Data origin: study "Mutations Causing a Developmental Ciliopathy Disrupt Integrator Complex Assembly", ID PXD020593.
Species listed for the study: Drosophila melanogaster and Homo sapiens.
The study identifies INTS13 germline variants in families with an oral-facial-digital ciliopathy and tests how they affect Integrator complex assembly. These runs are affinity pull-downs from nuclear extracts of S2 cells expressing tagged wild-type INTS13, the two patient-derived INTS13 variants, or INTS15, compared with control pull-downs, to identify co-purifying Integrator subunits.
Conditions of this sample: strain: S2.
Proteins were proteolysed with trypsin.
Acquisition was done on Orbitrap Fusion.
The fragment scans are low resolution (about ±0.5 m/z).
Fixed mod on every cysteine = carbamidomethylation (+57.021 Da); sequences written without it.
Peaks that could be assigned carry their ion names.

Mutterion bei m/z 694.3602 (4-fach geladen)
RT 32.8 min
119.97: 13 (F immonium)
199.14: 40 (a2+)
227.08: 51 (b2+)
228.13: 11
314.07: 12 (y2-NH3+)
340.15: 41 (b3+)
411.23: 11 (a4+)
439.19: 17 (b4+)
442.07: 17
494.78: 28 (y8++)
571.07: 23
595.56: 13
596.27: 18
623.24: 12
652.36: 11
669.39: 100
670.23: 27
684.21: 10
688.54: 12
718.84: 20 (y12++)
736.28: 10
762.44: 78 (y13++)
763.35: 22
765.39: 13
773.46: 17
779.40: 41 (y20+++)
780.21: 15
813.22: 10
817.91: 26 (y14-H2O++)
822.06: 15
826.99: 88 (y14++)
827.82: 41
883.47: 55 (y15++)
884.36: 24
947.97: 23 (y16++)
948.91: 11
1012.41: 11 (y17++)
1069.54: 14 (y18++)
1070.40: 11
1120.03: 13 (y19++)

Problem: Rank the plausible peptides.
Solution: ILLVPTDQEIESVFSDETAENLRR (very high)